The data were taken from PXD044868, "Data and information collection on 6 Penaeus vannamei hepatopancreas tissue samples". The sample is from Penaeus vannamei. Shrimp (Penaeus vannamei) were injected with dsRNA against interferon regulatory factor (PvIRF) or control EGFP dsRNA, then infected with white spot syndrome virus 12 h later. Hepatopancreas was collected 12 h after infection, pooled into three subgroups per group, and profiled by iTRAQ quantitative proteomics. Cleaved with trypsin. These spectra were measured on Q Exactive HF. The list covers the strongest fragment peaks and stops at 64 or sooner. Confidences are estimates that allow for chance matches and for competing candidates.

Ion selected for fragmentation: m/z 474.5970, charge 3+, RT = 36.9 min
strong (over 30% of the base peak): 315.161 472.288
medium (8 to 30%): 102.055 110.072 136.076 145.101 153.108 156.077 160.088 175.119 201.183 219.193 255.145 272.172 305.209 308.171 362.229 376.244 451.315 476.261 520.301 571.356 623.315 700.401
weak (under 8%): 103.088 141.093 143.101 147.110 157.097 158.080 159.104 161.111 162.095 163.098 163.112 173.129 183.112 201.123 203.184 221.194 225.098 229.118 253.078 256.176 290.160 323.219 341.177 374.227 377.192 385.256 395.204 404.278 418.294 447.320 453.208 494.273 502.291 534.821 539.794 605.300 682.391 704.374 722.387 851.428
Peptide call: GLHSVEVEVSLPR
Reliability: near certain
Lower-ranked matches: none close
Calculated mass: 1420.7674 Da
Backbone bonds with an ion: 10 of 12
Order not fixed by the main ion series: G1-H3
Explained peaks: y4 at 472.29; imm H at 110.07; y5 at 571.36; y2-NH3 at 255.15; y2 at 272.17; b6 at 623.32; imm E at 102.06; y1 at 175.12; b3 at 308.17; b5-H2O at 476.26; y6 at 700.40; y3 at 385.26; b7 at 722.39; b4 at 395.20; y6-H2O at 682.39; b3-H2O at 290.16; b5 at 494.27; b8 at 851.43; b6-H2O at 605.30; b4-H2O at 377.19; b7-H2O at 704.37; HSVE internal at 453.21